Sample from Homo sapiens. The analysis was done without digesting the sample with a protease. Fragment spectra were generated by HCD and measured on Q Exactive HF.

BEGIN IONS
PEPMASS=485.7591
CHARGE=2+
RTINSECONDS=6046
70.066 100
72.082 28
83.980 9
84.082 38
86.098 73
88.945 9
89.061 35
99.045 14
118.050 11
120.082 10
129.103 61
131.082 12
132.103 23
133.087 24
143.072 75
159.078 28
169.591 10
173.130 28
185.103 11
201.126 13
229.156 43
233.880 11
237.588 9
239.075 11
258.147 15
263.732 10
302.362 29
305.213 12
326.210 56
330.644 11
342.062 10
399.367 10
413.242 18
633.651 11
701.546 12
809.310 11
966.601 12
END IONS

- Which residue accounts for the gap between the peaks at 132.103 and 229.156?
  The two peaks differ by 97.053; this matches proline (P), residue mass 97.053.

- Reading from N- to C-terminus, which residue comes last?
  L/I, leucine or isoleucine.

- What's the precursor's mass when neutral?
  969.504 Da [(m/z − 1.00728) × 2].

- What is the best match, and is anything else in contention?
  SAVWNSPPL
Probability correct: 99%

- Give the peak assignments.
  70.07 imm P
72.08 imm V
86.10 imm L/I
131.08 a2
132.10 y1
159.08 b2
229.16 y2
258.15 b3
326.21 y3
413.24 y4